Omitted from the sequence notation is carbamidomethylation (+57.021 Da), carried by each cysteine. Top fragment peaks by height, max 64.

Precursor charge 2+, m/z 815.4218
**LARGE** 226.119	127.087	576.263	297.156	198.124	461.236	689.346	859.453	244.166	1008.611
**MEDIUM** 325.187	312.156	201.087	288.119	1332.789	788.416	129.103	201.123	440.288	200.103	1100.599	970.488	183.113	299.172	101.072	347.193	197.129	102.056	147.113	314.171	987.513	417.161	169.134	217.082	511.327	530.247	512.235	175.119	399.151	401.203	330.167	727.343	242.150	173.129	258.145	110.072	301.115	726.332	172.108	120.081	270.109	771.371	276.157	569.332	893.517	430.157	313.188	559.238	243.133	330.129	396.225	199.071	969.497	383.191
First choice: LSEAELQAVIDNAEK (very high)
Mods: none
Formula: C69H116N18O27
Precursor error: +2.0 ppm
Backbone bonds with an ion: 13 of 14
Order taken from the database: L1-S2
Peak annotations: 101.072: Q immonium; 102.056: E immonium; 129.103: y_1-H2O; 147.113: y_1; 173.129: a_2; 183.113: b_2-H2O; 201.123: b_2; 258.145: y_2-H2O; 270.109: SEA-H2O internal; 276.157: y_2; 288.119: SEA internal; 299.172: QAV internal; 301.115: DNA internal; 312.156: b_3-H2O; 313.188: LQA internal; 314.171: AEL internal; 330.129: EAE internal; 330.167: b_3; 347.193: y_3; 383.191: b_4-H2O; 401.203: b_4; 417.161: SEAE internal; 430.157: DNAE internal; 461.236: y_4; 512.235: b_5-H2O; 530.247: b_5; 559.238: y_5-NH3; 576.263: y_5; 689.346: y_6; 788.416: y_7; 859.453: y_8; 969.497: y_9-H2O; 970.488: y_9-NH3; 987.513: y_9; 1100.599: y_10

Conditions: The biological material was derived from Methylomonas sp. Experimental condition: strain: DH-1; material: cells; medium: nitrate mineral salts medium with 20% methane. Digested with trypsin. Acquisition details: instrument Q Exactive Plus, fragmentation HCD.